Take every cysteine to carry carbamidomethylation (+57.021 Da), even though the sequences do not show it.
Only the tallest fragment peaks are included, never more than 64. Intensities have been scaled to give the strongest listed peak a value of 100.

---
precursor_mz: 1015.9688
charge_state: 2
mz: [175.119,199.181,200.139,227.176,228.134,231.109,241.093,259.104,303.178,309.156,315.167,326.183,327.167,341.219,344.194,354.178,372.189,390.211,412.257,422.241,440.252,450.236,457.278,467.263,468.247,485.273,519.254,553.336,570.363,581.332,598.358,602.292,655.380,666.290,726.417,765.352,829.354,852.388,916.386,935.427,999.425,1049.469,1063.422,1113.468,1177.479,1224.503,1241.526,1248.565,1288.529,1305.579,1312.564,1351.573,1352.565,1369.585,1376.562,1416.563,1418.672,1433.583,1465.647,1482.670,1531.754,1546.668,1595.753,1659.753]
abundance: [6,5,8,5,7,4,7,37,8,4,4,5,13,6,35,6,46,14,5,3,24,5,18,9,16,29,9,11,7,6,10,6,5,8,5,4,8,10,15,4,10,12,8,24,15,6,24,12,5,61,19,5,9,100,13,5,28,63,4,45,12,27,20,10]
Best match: GSNILLGAQNM(ox)SYM(ox)ESGAR (99%)
Mass error: +1.6 ppm | Cleavages seen: 14 of 18
Marked peaks: 175.119 = y(1), 199.181 = int. IL-CO, 200.139 = int. NI-CO, 227.176 = int. IL, 228.134 = int. NI, 231.109 = a(3), 241.093 = b(3)-H2O, 259.104 = b(3), 303.178 = y(3), 315.167 = int. SNI, 341.219 = int. NIL, 344.194 = a(4), 354.178 = b(4)-H2O, 372.189 = b(4), 390.211 = y(4), 457.278 = a(5), 467.263 = b(5)-H2O, 468.247 = b(5)-NH3, 485.273 = b(5), 519.254 = y(5), 570.363 = a(6), 581.332 = b(6)-NH3, 598.358 = b(6), 602.292 = y(6)-CH4SO, 655.380 = b(7), 666.290 = y(6), 726.417 = b(8), 765.352 = y(7)-CH4SO, 829.354 = y(7), 852.388 = y(8)-CH4SO, 916.386 = y(8), 935.427 = y(17)-NH3++, 999.425 = y(9)-CH4SO, 1063.422 = y(9), 1113.468 = y(10)-CH4SO, 1241.526 = y(11)-CH4SO, 1312.564 = y(12)-CH4SO, 1369.585 = y(13)-CH4SO, 1376.562 = y(12), 1416.563 = y(13)-NH3, 1433.583 = y(13), 1482.670 = y(14)-CH4SO, 1546.668 = y(14), 1595.753 = y(15)-CH4SO, 1659.753 = y(15)

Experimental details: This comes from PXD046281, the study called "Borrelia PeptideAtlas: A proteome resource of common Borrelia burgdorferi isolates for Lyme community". The sample was prepared from Borreliella burgdorferi. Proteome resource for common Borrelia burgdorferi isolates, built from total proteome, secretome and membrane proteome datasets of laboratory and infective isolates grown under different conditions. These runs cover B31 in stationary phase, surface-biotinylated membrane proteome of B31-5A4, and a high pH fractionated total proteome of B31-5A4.